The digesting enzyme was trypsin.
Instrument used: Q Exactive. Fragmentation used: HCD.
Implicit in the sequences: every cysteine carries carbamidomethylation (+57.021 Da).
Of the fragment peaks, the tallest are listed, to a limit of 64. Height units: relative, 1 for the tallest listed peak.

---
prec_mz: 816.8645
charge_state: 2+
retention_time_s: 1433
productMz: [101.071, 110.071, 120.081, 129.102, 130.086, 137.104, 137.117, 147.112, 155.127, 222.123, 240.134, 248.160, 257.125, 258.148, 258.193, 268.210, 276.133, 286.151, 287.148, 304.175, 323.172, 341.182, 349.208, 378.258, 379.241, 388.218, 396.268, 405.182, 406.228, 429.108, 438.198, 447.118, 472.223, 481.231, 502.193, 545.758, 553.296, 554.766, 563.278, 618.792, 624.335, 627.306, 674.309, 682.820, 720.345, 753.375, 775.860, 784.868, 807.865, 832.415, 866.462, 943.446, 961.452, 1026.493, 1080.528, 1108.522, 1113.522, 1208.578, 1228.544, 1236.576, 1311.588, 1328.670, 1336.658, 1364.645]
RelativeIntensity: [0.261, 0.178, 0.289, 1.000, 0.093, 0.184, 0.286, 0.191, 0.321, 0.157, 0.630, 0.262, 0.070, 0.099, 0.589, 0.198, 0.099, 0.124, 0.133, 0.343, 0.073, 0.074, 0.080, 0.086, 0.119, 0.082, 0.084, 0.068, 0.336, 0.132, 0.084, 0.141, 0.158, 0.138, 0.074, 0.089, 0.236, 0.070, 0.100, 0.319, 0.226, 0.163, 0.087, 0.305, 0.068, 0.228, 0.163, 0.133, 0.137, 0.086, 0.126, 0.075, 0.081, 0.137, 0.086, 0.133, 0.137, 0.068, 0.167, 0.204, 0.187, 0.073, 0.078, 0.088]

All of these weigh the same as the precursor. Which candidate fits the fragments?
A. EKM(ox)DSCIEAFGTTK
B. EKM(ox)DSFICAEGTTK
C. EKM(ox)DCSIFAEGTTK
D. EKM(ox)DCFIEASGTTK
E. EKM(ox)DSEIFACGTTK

Select A (EKM(ox)DSCIEAFGTTK). b and y ions matched to peaks: 13 for A, 9 for B, 10 for C, 8 for D and 9 for E.

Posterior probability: 0.99
Explained peaks: [(120.08, "imm. F"), (129.10, "y1-H2O"), (130.09, "y1-NH3"), (147.11, "y1"), (240.13, "b2-H2O"), (248.16, "y2"), (258.15, "b2"), (276.13, "int. AFG"), (341.18, "b3-CH4SO"), (349.21, "y3"), (388.22, "y4-H2O"), (405.18, "b3"), (406.23, "y4"), (502.19, "b4-H2O"), (553.30, "y5"), (624.34, "y6"), (753.38, "y7"), (784.87, "p-CH4SO^2"), (807.87, "p-H2O^2"), (866.46, "y8"), (1026.49, "y9"), (1113.52, "y10"), (1228.54, "y11"), (1311.59, "y12-CH4SO")]